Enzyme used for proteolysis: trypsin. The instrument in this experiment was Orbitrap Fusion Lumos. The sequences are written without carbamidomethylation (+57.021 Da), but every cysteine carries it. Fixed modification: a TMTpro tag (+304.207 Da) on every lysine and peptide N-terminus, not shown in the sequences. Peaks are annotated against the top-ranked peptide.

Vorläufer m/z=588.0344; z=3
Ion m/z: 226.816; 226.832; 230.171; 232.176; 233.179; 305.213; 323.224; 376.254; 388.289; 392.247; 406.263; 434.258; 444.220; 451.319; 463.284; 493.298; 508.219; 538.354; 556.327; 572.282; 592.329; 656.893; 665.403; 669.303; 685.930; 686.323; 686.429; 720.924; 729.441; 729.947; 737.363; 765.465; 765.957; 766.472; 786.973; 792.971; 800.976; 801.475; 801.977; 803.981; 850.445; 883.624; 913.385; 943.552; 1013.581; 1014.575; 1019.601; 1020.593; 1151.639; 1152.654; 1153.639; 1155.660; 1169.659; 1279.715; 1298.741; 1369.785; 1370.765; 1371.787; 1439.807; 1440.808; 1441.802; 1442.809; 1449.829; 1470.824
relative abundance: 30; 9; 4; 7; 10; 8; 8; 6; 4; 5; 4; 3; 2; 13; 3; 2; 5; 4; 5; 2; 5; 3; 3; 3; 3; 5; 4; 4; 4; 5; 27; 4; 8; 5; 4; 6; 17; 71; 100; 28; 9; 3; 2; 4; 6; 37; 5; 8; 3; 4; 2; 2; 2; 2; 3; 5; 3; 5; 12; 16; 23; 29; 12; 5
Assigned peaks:
451.319 y1
883.624 y2
685.930 y7²⁺
392.247 b1
463.284 b2
592.329 b3
305.213 cleaved tag
686.429 y7²⁺ 13C
Match: SAESSLKK
Certainty: high, 90%
Chemical formula: C59[13C]21H139N13[15N]6O23
Error: -0.2 ppm
Bond coverage: 5 of 7
Precursor neutral mass: 1761.081 Da